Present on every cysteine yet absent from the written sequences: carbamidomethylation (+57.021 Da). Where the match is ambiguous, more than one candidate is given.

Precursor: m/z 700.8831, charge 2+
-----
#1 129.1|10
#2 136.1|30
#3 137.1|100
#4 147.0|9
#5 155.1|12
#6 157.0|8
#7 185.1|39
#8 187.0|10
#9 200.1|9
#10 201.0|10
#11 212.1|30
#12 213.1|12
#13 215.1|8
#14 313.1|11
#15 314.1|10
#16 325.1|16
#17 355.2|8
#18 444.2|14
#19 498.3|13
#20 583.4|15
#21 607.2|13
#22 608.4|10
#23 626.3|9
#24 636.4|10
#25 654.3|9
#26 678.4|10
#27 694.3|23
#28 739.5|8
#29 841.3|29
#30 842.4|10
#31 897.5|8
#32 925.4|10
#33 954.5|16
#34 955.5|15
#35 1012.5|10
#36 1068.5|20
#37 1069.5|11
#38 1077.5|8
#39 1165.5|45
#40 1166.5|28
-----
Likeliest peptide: VK[Label:13C(6)15N(2)]PNIFSYMGTK[Label:13C(6)15N(2)]
Probability: 0.99
PTMs: a heavy SILAC label on K2 and a heavy SILAC label on K12
Molecular formula: C52[13C]12H101N11[15N]4O17S
Cleavages seen: 9 of 11
Measured neutral mass: 1399.752 Da
Identified fragments:
137.1 y1-H2O
1165.5 y10
136.1 immonium Y
841.3 y7
1166.5 y10 13C
694.3 y6
1068.5 y9
954.5 y8
583.4 y10^2+
444.2 y4
607.2 y5
155.1 y1
1069.5 y9 13C
313.1 y3
842.4 y7 13C

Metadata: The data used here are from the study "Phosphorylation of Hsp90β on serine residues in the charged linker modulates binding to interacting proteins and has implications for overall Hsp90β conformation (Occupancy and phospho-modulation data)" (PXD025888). In terms of species, the sample is from Homo sapiens. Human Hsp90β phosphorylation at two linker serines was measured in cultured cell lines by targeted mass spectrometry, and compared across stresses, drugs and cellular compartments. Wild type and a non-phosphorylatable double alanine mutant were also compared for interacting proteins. What were the spectra measured on? Orbitrap Fusion. Expect fragment mass errors of up to 0.5 m/z.